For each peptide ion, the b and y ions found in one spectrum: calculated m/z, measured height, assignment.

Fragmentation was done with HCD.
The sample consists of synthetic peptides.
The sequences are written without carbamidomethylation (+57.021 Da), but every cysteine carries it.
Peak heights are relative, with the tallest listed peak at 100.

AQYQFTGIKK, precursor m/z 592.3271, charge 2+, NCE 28
BEGIN PEAKS
[147.113, 9] <y1>
[200.103, 57] <b2>
[275.208, 11] <y2>
[363.166, 9] <b3>
[388.292, 1] <y3>
[445.313, 7] <y4>
[491.225, 2] <b4>
[492.779, 20] <y8^2+>
[546.361, 12] <y5>
[556.809, 9] <y9^2+>
[638.293, 2] <b5>
[693.429, 28] <y6>
[796.362, 2] <b7>
[821.488, 27] <y7>
[909.446, 2] <b8>
[984.551, 100] <y8>
END PEAKS

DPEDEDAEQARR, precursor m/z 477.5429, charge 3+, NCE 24
BEGIN PEAKS
[213.087, 26] <b2>
[342.130, 12] <b3>
[365.701, 21] <y6^2+>
[423.215, 27] <y7^2+>
[487.736, 20] <y8^2+>
[545.250, 98] <y9^2+>
[609.771, 100] <y10^2+>
[658.297, 15] <y11^2+>
END PEAKS

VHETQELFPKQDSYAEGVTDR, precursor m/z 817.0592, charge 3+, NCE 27
BEGIN PEAKS
[175.119, 17] <y1>
[237.135, 84] <b2>
[366.177, 35] <b3>
[547.283, 22] <y5>
[595.283, 12] <b5>
[669.346, 12] <b11^2+>
[676.326, 10] <y6>
[724.326, 22] <b6>
[726.859, 9] <b12^2+>
[733.350, 89] <y13^2+>
[747.363, 17] <y7>
[806.884, 12] <y14^2+>
[837.410, 26] <b7>
[863.426, 9] <y15^2+>
[910.427, 22] <y8>
[927.947, 12] <y16^2+>
[984.479, 49] <b8>
[991.976, 18] <y17^2+>
[997.458, 17] <y9>
[1042.500, 48] <y18^2+>
[1107.021, 100] <y19^2+>
[1112.485, 20] <y10>
[1240.544, 28] <y11>
[1465.692, 16] <y13>
END PEAKS

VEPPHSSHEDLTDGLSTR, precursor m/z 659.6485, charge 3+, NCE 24
BEGIN PEAKS
[175.119, 3] <y1>
[229.118, 33] <b2>
[363.199, 2] <y3>
[500.728, 9] <b9^2+>
[533.304, 9] <y5>
[614.783, 4] <b11^2+>
[647.315, 2] <b6>
[648.331, 9] <y6>
[665.815, 2] <y12^2+>
[749.379, 9] <y7>
[777.861, 8] <y14^2+>
[826.387, 16] <y15^2+>
[862.463, 3] <y8>
[874.914, 100] <y16^2+>
[901.913, 2] <b17^2+>
[939.435, 2] <y17^2+>
[977.490, 3] <y9>
END PEAKS

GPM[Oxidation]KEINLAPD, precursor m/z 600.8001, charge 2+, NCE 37
BEGIN PEAKS
[134.045, 1] <y1>
[155.081, 1] <b2>
[231.098, 100] <y2>
[302.135, 3] <y3>
[336.673, 1] <b6^2+>
[393.694, 2] <b7^2+>
[430.212, 3] <b4>
[450.236, 1] <b8^2+>
[559.254, 3] <b5>
[672.339, 2] <b6>
[786.381, 5] <b7>
[899.466, 1] <b8>
[970.503, 2] <b9>
END PEAKS

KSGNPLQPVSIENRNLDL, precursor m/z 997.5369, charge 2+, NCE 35
BEGIN PEAKS
[132.102, 1] <y1>
[216.134, 2] <b2>
[273.156, 4] <b3>
[387.199, 21] <b4>
[484.251, 6] <b5>
[597.336, 17] <b6>
[630.357, 3] <y5>
[725.394, 23] <b7>
[744.400, 19] <y6>
[817.934, 2] <b15^2+>
[873.442, 8] <y7>
[921.515, 4] <b9>
[931.990, 5] <b17^2+>
[986.527, 4] <y8>
[1073.559, 15] <y9>
[1172.627, 6] <y10>
[1269.680, 100] <y11>
[1397.738, 15] <y12>
[1510.822, 2] <y13>
[1607.875, 6] <y14>
END PEAKS

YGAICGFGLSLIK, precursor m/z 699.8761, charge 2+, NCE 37
BEGIN PEAKS
[147.113, 11] <y1>
[221.092, 100] <b2>
[260.197, 10] <y2>
[292.129, 76] <b3>
[373.281, 6] <y3>
[405.213, 5] <b4>
[460.313, 19] <y4>
[497.773, 1] <y9^2+>
[565.244, 1] <b5>
[573.397, 3] <y5>
[622.265, 4] <b6>
[630.419, 12] <y6>
[769.334, 1] <b7>
[777.487, 6] <y7>
[834.508, 24] <y8>
[994.539, 33] <y9>
[1107.623, 5] <y10>
[1178.660, 1] <y11>
[1235.682, 2] <y12>
END PEAKS